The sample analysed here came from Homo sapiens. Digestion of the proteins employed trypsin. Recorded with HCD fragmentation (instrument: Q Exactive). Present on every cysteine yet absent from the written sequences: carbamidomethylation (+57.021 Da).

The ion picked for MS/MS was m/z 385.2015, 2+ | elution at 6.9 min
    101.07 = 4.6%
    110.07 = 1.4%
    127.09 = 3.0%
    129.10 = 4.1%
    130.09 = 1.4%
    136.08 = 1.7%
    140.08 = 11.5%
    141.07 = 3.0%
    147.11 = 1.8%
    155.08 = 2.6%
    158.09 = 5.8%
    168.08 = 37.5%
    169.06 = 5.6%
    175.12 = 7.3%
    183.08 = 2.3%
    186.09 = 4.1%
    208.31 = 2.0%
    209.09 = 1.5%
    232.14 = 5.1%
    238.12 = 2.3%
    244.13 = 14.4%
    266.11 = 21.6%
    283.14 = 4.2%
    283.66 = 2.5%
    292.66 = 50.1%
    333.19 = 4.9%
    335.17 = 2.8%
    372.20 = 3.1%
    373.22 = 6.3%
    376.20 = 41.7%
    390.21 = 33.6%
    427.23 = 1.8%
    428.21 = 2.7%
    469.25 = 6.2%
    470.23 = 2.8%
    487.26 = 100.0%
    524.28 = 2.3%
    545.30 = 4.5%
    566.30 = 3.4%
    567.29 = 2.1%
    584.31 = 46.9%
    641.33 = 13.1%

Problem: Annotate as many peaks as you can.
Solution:
175.12 y1
232.14 y2
333.19 y3
390.21 y4
487.26 y5
244.13 y5(2+)
584.31 y6
292.66 y6(2+)
641.33 y7
186.09 b2
283.14 b3
372.20 y4-H2O
469.25 y5-H2O
470.23 y5-NH3
566.30 y6-H2O
567.29 y6-NH3
283.66 y6-H2O(2+)
168.08 b2-H2O
169.06 b2-NH3
266.11 b3-NH3
101.07 a1
158.09 a2
376.20 prec-H2O(2+)
127.09 internal GP-CO
155.08 internal GP

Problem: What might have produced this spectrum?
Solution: QGPPGTGR (very strong, 99%)